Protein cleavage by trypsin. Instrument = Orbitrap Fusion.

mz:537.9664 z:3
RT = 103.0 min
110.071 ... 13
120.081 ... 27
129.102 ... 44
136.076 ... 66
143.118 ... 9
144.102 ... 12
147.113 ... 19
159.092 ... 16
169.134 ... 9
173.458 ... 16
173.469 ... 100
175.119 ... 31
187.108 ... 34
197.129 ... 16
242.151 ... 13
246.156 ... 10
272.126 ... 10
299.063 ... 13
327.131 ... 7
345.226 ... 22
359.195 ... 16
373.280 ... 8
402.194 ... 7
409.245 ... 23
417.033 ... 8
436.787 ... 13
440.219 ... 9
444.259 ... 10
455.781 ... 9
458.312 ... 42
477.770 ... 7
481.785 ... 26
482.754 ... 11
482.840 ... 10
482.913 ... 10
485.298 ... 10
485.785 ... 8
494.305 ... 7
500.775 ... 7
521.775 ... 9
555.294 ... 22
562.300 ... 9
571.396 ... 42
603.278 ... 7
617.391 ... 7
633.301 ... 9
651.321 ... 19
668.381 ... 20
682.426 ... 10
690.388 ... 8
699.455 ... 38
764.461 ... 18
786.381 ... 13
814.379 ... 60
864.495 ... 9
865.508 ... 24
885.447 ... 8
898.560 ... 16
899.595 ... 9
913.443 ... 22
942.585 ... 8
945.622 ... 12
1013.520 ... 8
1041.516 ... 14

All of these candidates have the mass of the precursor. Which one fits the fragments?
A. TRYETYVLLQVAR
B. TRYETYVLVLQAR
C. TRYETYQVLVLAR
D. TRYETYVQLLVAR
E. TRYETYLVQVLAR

TRYETYVQLLVAR, choice D.

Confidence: high
Peak labels: 136.076 is imm Y, 175.119 is y1, 246.156 is y2, 345.226 is y3, 458.312 is y4, 571.396 is y5, 633.301 is b5-H2O, 651.321 is b5, 682.426 is y6-NH3, 699.455 is y6, 786.381 is a6, 814.379 is b6, 885.447 is a7, 913.443 is b7, 1041.516 is b8